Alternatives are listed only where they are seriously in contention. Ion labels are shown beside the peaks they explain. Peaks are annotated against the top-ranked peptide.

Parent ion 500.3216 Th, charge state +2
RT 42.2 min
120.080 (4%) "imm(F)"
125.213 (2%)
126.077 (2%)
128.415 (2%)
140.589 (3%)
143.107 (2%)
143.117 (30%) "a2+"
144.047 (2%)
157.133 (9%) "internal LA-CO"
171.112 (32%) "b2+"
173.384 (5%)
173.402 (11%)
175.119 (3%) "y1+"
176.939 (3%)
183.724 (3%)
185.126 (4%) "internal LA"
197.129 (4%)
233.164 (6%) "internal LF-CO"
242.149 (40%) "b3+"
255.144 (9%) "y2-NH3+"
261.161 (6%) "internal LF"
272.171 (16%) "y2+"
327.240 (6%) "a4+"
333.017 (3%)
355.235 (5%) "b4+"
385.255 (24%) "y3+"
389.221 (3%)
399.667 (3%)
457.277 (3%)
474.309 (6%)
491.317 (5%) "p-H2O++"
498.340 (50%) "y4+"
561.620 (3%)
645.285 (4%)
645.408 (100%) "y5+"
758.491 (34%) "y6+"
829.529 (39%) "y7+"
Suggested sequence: GLALFLLPR, 99%
Modifications: none
Molecular formula: C49H82N12O10
Calculated mass: 998.6277 Da
Precursor error: +1.0 ppm
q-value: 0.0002
Organism: Ferrimicrobium acidiphilum
Neutral mass: 998.629 Da

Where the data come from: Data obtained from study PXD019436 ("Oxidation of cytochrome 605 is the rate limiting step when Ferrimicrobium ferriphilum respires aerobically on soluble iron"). Taxon: Ferrimicrobium acidiphilum DSM 19497. Experimental condition: run type: fraction series; strain: DSM 19497; material: cells; fraction: basic reverse phase fraction 07. The protease here was trypsin. The spectra come from Orbitrap Fusion, and fragmentation was by HCD.